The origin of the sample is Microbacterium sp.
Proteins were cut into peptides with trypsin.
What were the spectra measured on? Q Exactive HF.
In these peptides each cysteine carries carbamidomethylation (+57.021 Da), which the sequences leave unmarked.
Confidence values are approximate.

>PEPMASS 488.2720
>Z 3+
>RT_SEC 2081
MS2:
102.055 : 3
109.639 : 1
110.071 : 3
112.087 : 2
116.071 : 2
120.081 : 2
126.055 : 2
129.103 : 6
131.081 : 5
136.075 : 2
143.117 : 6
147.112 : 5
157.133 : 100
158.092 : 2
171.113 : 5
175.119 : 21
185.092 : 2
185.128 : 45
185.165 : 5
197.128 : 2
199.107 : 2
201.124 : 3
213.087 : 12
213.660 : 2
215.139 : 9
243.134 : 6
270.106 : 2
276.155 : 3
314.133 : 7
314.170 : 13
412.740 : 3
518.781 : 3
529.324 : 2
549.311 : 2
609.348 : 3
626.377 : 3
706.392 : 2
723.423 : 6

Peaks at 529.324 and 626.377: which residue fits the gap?
The distance between the peaks is 97.053, which fits the residue mass of proline (P), 97.053.

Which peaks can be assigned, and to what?
175.119,y1
529.324,y4
626.377,y5
723.423,y6
412.740,y7²⁺
518.781,y9²⁺
185.128,b2
314.170,b3
158.092,y1-NH3
609.348,y5-NH3
706.392,y6-NH3
157.133,a2
171.113,int. TP-CO
185.092,int. PD-CO
199.107,int. TP
213.087,int. PD
215.139,int. IE-CO
243.134,int. IE
314.133,int. PDT
549.311,int. PPPTR
102.055,imm(E)
112.087,imm(R-NH3)

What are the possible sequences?
AIELPDTPPPTRR 0.99

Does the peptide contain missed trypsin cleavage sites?
Cleavage was missed after R12, for a total of 1.

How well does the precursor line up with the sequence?
The mass error is +0.1 ppm, as the calculated m/z is 488.2719.